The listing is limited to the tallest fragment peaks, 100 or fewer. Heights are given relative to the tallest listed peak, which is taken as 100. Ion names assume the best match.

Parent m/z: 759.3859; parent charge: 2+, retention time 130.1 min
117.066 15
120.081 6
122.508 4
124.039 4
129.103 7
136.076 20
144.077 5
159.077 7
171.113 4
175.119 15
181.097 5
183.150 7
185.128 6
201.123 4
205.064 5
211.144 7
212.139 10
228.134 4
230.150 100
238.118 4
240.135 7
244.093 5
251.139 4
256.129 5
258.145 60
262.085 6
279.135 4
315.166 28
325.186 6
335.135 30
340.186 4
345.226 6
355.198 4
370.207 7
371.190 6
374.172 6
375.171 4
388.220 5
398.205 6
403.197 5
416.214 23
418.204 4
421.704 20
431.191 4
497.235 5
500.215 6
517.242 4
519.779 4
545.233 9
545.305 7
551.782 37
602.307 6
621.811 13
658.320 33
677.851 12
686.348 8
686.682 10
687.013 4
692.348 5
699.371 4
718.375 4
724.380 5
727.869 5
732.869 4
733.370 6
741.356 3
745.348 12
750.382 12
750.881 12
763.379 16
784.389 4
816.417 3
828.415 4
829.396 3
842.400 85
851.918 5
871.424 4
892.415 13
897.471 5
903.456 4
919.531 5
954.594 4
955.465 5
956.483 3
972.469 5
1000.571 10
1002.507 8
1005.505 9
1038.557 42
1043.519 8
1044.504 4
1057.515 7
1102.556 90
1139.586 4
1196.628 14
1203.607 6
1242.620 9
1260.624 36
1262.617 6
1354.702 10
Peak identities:
y1 +R: 175.119
y3 +AV: 345.226
y5 +AE: 545.305
y7 +AM[Oxidation]: 763.379
y8 +E: 892.415
y9 +L: 1005.505
y10 +P: 1102.556
y10 2+: 551.782
y11 +T: 1203.607
y11 2+: 602.307
y12 +G: 1260.624
b2 +[Carbamidomethyl]-SL: 258.145
b3 +G: 315.166
b4 +T: 416.214
b10: 1044.504
y10-CH4SO: 1038.557
y10-CH4SO 2+: 519.779
y12-CH4SO: 1196.628
y12-H2O: 1242.620
y12-H2O 2+: 621.811
b2-H2O: 240.135
b4-H2O: 398.205
a1: 117.066
a2: 230.150
a4: 388.220
precursor-H2O 2+: 750.382
GT internal: 159.077
LG internal: 171.113
PL-CO internal: 183.150
PL internal: 211.144
GTP-H2O internal: 238.118
GTP internal: 256.129
PLE internal: 340.186
AEAV internal: 371.190
precursor-H2O 2+ 13C: 750.881
Best candidate: [Carbamidomethyl]-SLGTPLEAM[Oxidation]AEAVR
ID confidence: low, 45%
Observed mass: 1516.757 Da

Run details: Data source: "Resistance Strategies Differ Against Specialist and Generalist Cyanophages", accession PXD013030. Conditions of this sample: organism: Synechococcus; treatment: cyanophage infection. Proteolysis: trypsin. Acquisition: HCD on Q Exactive.